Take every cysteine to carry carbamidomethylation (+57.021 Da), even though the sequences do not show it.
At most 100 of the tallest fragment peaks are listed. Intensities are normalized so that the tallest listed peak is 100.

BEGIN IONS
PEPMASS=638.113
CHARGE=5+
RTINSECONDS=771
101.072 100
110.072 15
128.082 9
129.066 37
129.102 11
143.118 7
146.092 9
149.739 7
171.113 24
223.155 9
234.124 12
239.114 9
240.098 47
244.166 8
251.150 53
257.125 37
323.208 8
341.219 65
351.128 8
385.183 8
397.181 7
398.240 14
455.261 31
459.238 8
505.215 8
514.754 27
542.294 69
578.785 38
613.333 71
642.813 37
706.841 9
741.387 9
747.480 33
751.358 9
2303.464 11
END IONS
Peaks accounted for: 101.072: imm Q, 110.072: imm H, 129.102: y1-H2O, 171.113: y3(2+), 223.155: a2, 244.166: y2, 251.150: b2, 257.125: internal QQ, 323.208: y3-H2O, 341.219: y3, 385.183: internal QQQ, 398.240: y4, 455.261: y5, 514.754: b8(2+), 542.294: y6, 578.785: b9(2+), 613.333: y7, 642.813: b10(2+), 706.841: b11(2+), 741.387: y8, 751.358: y14-NH3(2+)
Putative IDs:
* LHQQHQQQQQQQQQQHQQQQASGGPPK | 90%
Mods: none; Calculated monoisotopic mass: 3185.5212 Da; Intensity explained: 75%; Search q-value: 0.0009; Residues whose order the peaks leave open: L1-H2, Q3-Q8, Q12-Q19, P26-K27

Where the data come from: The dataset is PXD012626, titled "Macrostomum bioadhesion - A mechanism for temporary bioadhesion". Species of origin: Macrostomum lignano. Experimental condition: strain: DV1; material: tail tissue; extract: deglycosylated. The proteins underwent trypsin digestion. Spectra were recorded on Q Exactive using HCD fragmentation.